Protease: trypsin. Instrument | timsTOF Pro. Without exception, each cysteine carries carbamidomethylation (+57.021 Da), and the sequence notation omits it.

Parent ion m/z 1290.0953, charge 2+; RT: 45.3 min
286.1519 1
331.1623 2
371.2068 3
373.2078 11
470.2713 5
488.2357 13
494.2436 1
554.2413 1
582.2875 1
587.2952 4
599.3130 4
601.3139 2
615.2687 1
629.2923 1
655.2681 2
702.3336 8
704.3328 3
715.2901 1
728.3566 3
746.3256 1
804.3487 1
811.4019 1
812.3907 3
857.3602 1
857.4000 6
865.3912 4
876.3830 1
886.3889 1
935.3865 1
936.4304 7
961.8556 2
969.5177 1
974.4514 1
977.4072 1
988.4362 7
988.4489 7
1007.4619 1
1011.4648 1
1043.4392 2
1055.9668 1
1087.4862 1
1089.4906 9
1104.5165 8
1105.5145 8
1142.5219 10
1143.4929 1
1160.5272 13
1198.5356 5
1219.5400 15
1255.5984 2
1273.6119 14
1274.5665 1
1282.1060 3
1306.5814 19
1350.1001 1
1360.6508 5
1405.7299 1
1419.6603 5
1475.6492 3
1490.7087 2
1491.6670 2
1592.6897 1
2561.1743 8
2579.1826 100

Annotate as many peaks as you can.
373.2078 y3 +PEK; 488.2357 y4 +D; 587.2952 y5 +V; 702.3336 y6 +D; 865.3912 y7 +Y; 936.4304 y8 +A; 1007.4619 y9 +A; 1104.5165 y10 +P; 1219.5400 y11 +D; 1306.5814 y12 +S; 1419.6603 y13 +I; 1490.7087 y14 +A; 371.2068 b3 +LAW; 470.2713 b4 +V; 599.3130 b5 +E; 728.3566 b6 +E; 857.4000 b7 +E; 988.4489 b8 +M; 1089.4906 b9 +T; 1160.5272 b10 +A; 1273.6119 b11 +I; 1360.6508 b12 +S; 1475.6492 b13 +D; 1087.4862 y10-NH3; 1142.5219 b10-H2O; 1255.5984 b11-H2O; 2579.1826 prec; 286.1519 internal-WV; 1105.5145 y10 isotope

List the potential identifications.
LAWVEEEMTAISDPAAYDVDPEK, probability 0.99

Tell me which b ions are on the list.
b3, b4, b5, b6, b7, b8, b9, b10, b11, b12 and b13.